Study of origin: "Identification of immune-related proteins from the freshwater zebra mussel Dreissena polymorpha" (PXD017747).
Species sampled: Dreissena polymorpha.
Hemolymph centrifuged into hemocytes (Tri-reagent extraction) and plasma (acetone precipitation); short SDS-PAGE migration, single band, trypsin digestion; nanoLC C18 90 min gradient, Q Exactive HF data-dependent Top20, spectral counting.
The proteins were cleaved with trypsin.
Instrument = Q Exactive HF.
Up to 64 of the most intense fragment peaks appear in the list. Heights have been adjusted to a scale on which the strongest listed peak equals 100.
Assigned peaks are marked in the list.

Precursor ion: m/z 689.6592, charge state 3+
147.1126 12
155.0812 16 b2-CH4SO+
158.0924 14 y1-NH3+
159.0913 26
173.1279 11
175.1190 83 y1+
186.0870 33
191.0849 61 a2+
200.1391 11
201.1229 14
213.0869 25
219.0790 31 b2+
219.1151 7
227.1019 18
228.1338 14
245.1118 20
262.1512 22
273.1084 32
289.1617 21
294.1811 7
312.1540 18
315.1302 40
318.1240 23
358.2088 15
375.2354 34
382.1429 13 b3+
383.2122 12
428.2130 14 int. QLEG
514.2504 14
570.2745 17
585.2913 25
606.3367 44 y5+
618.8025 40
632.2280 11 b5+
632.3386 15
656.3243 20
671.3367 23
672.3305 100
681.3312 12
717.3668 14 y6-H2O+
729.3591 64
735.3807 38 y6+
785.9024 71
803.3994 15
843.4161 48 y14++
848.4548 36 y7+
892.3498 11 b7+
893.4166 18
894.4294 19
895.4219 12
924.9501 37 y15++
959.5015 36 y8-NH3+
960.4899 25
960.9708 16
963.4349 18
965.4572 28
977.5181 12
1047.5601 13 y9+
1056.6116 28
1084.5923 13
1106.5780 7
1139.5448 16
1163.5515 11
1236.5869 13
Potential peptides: {"M(+15.99)AYDLPYQAQLEGVQFR + a sodium ion in place of a proton (+21.982 Da) (site open)": "90%"}